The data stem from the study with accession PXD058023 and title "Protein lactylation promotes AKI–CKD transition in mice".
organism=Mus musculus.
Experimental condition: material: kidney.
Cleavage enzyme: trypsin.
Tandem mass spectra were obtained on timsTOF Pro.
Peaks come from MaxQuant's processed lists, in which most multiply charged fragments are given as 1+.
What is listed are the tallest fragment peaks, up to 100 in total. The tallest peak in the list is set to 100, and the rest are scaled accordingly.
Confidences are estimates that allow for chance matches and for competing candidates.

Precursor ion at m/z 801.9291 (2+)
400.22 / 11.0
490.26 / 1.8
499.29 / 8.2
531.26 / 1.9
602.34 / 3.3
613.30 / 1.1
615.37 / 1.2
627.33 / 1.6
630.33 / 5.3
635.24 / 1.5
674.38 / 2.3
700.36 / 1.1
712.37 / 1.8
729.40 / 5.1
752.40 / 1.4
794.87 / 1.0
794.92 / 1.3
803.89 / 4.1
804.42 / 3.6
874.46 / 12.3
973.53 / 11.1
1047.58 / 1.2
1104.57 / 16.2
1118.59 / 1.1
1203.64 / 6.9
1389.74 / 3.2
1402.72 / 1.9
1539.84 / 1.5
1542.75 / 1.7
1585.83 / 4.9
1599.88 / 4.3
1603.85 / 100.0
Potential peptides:
1) VNK(cm)VMVAEALDISR, probability 0.75
Fragment matches:
mz,ion
490.26,y_4
674.38,y_6
874.46,y_8
973.53,y_9
1104.57,y_10
1203.64,y_11
1389.74,y_12
752.40,y_13^2
400.22,b_3
499.29,b_4
630.33,b_5
729.40,b_6
613.30,b_5-NH3
712.37,b_6-NH3
602.34,a_5
531.26,int NK(cm)VM